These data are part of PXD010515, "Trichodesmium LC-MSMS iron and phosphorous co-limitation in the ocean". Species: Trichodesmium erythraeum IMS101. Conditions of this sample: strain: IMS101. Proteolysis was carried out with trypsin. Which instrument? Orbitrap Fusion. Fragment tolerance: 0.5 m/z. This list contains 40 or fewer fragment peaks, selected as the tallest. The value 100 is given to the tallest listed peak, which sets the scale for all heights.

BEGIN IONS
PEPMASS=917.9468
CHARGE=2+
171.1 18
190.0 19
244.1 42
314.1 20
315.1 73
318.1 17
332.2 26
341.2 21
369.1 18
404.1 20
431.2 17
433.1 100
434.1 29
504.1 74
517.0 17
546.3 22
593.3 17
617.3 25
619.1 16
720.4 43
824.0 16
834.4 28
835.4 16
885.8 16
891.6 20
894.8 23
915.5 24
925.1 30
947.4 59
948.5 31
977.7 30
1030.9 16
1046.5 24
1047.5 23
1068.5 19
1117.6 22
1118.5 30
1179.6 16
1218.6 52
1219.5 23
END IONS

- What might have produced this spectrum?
  #1 (+42.01)-M(+15.99)QDAITAVINSSDVQGK (firm)

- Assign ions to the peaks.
  332.2: y3, 431.2: y4, 546.3: y5, 720.4: y7, 834.4: y8, 947.4: y9, 1046.5: y10, 1117.6: y11, 1218.6: y12, 190.0: b1, 318.1: b2, 433.1: b3, 504.1: b4, 617.3: b5, 314.1: y3-H2O, 315.1: y3-NH3, 434.1: b3 isotope, 835.4: y8 isotope, 948.5: y9 isotope, 1219.5: y12 isotope

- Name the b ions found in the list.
  b1, b2, b3, b4 and b5.

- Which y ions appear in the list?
  y3, y4, y5, y7, y8, y9, y10, y11 and y12.

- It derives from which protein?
  Allophycocyanin, beta subunit (Tery_3649, Q10YG1), residues 1 to 17.